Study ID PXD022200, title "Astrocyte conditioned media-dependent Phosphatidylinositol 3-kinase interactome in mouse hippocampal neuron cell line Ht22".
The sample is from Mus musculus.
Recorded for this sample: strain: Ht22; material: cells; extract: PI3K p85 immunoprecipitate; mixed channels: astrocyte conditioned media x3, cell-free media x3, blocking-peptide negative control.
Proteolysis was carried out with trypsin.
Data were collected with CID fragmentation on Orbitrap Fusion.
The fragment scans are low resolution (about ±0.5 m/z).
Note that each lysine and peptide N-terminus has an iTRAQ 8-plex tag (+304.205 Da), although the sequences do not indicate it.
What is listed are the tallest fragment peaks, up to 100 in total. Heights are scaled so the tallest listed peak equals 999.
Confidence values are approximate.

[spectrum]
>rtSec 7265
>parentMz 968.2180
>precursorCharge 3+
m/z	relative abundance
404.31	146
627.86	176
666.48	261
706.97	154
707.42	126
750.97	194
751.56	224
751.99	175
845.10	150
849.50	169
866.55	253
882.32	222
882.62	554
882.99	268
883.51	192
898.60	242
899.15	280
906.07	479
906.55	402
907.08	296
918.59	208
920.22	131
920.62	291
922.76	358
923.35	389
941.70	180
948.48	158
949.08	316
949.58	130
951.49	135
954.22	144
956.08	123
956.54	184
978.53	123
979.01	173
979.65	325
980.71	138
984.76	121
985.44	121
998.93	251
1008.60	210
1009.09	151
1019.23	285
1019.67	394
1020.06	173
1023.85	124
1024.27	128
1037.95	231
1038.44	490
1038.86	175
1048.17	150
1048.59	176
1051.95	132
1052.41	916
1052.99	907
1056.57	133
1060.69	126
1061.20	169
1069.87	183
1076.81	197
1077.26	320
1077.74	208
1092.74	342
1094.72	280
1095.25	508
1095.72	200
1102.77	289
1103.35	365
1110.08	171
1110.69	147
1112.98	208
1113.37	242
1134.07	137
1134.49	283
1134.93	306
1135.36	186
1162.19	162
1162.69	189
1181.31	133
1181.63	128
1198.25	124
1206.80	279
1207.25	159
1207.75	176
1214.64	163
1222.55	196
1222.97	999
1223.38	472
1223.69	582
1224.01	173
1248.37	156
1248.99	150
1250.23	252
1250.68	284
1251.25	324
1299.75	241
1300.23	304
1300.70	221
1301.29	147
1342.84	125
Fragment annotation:
  666.48 y3 +TNK
  866.55 y5 +TV
  979.65 y6 +L
  1092.74 y7 +I
  1342.84 y9 +HL
  750.97 y11^2+ +GT
  845.10 y13^2+ +ST
  1206.80 y20^2+
  1250.23 y21^2+ +S
  404.31 b1 +V
  1214.64 b9
  906.07 b15^2+
  1019.23 b17^2+ +IL
  1069.87 b18^2+ +T
  849.50 b14^2+ or y5-NH3
  980.71 y6 13C
Possible sequences:
  VSPPTLVTDSTGTHLILTVTNK (prob. 0.90)
PTMs: only the fixed ones
Molecular formula: C115[13C]14H220N32[15N]2O40
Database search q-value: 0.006
Protein match: Myocardin-related transcription factor A (Mrtfa, Q8K4J6)
Residues: 686-707
Neutral mass: 2901.632 Da